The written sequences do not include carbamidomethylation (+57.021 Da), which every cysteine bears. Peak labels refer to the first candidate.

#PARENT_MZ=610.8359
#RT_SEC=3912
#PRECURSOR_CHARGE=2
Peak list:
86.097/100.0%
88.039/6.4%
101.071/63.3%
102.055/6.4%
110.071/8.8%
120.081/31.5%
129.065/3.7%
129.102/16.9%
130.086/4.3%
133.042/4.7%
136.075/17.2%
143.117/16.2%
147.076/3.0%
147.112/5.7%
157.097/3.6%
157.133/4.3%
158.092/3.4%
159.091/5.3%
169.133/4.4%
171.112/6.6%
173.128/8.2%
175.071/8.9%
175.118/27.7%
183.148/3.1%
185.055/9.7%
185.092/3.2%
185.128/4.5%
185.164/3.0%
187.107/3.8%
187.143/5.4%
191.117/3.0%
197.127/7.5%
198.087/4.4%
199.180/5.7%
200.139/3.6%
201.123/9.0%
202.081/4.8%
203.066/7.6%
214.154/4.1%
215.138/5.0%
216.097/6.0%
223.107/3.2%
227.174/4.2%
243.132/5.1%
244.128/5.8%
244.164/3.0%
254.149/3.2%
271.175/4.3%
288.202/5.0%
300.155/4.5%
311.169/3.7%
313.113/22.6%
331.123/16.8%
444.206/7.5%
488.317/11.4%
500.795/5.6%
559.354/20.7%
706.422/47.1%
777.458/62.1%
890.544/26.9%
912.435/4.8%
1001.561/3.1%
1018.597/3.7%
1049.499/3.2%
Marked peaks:
175.118,y1 +R
288.202,y2 +L
488.317,y4 +SI
559.354,y5 +A
706.422,y6 +F
777.458,y7 +A
890.544,y8 +L
1018.597,y9 +Q
203.066,b2 +DS
331.123,b3 +Q
444.206,b4 +L
158.092,y1-17
271.175,y2-17
500.795,y9-18^2
185.055,b2-18
313.113,b3-18
88.039,a1
175.071,a2
157.133,LA-28 internal
173.128,SI-28 internal
185.128,LA internal
198.087,SQ-18 internal
199.180,IL-28 internal
201.123,SI internal
216.097,SQ internal
227.174,IL internal
86.097,immonium L/I
101.071,immonium Q
120.081,immonium F
Ranked matches:
* DSQLAFASILR (prob. 0.99)
Mods: none
Calculated monoisotopic mass: 1219.6561 Da
Mass error: +1.0 ppm
Share of listed intensity explained: 74%
Bond coverage: 8 of 10
Protein: Polynucleotide adenylyltransferase (PHATRDRAFT_49177, B7G9R1)
Taxon: Phaeodactylum tricornutum
Residues the ladder does not order: D1-S2, S8-I9

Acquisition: Organism of origin: Phaeodactylum tricornutum. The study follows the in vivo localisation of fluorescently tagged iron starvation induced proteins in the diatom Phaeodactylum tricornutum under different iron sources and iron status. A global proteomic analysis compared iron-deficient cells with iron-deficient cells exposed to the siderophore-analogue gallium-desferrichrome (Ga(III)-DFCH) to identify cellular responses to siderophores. Recorded for this sample: material: cells. Proteolysis: trypsin. The instrument in this experiment was Q Exactive Plus.